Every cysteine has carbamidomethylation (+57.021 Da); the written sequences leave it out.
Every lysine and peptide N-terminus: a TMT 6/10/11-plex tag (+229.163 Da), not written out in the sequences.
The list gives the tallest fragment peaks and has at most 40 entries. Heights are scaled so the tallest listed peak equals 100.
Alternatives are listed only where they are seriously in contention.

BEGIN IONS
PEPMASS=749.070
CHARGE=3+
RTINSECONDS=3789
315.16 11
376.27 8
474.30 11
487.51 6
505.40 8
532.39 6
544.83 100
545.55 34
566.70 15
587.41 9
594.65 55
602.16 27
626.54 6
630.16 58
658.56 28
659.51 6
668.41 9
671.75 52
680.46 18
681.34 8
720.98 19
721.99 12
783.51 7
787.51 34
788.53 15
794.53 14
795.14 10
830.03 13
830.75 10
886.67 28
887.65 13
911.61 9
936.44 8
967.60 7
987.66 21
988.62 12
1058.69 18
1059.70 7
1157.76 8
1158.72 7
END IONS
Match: ARGDSASVDVATVEALVAER
Estimated confidence: firm, 99%
Mods: only the fixed ones
Chemical formula: C91[13C]4H162N27[15N]O34
Monoisotopic mass: 2244.1913 Da
Matched intensity: 66%
Backbone bonds with an ion: 10 of 19
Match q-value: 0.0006
Protein's organism: Pelagomonas calceolata
Neutral mass: 2244.188 Da
Annotation:
ion	m/z
y4	474.30
y5 +L	587.41
y6 +A	658.56
y9 +TVE	987.66
y10 +A	1058.69
y11 +V	1157.76
b4(2+)	315.16
b8(2+)	487.51
b9(2+) +D	544.83
b10(2+) +V	594.65
b11(2+) +A	630.16
b12(2+) +T	680.46
b14(2+) +VE	794.53
b15(2+) +A	830.03
b17(2+) +LV	936.44
b13-H2O(2+) or y14-H2O(2+)	720.98
y7 or b6	787.51
y8 or b16(2+)	886.67
y6 13C	659.51
y9 13C	988.62
y10 13C	1059.70
y11 13C	1158.72

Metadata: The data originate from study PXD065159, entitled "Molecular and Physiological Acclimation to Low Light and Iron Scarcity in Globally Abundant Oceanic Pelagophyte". Sample origin: Pelagomonas calceolata. Recorded for this sample: strain: CCMP1756; material: cells; medium: Aquil synthetic seawater; mixed conditions: iron replete, deplete and resupply at high and low light, day and night, plus pooled reference; fraction: 4. Proteolysis: trypsin. Measured on LTQ Orbitrap Velos (CID). Low-resolution MS/MS; allow 0.5 m/z on fragment masses.